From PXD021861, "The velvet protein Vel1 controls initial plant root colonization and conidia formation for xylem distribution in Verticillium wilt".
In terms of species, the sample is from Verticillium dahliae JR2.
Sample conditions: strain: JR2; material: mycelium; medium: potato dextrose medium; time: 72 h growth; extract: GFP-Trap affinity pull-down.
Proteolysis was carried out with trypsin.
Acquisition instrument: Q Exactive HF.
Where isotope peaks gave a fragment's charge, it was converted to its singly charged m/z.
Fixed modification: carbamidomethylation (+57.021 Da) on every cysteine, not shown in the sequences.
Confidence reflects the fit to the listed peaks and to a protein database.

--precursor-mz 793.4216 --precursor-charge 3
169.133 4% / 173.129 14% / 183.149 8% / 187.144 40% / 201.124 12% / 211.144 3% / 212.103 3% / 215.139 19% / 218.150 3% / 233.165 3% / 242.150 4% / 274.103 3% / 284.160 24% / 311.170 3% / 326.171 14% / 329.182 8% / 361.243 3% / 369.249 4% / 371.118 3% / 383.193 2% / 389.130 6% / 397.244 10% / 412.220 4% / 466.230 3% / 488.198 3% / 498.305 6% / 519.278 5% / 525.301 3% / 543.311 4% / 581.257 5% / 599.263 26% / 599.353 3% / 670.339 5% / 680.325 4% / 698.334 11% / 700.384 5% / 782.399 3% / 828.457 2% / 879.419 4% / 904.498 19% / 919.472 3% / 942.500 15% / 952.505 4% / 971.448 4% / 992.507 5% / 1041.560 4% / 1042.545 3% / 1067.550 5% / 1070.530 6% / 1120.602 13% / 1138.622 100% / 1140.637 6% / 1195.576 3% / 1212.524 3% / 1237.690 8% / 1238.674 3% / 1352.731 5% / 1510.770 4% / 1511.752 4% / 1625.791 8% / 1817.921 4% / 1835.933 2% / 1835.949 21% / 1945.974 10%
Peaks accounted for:
173.13 internal-LS-CO
183.15 internal-PL-CO
187.14 a2
201.12 internal-LS
211.14 internal-PL
215.14 b2
242.15 internal-LQ
274.10 internal-DGT
284.16 b3-H2O
311.17 internal-PVN
326.17 internal-PLD
329.18 internal-SLQ
361.24 y3
383.19 internal-PLDG
389.13 internal-DGTD
397.24 b4-H2O
498.31 y4
525.30 b5-H2O
543.31 b5
599.26 internal-PLDGTD
599.35 y5
828.46 y7
942.50 y8
1041.56 y9
1120.60 y10-H2O
1138.62 y10
1237.69 y11
1352.73 y12
1510.77 y14
1625.79 y15
1817.92 y17-H2O
1835.95 y17
1945.97 y18-H2O
Possible sequences:
* TLSLQPLDGTDVPVNQTTHTLK 99%
PTMs: none; Monoisotopic mass: 2377.2489 Da; Error: -2.5 ppm; Share of listed intensity explained: 75%; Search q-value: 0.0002; Order not fixed by the main ion series: T1-L2, S3-Q5, P6-L7, G9-T10, Q16-T17, T20-K22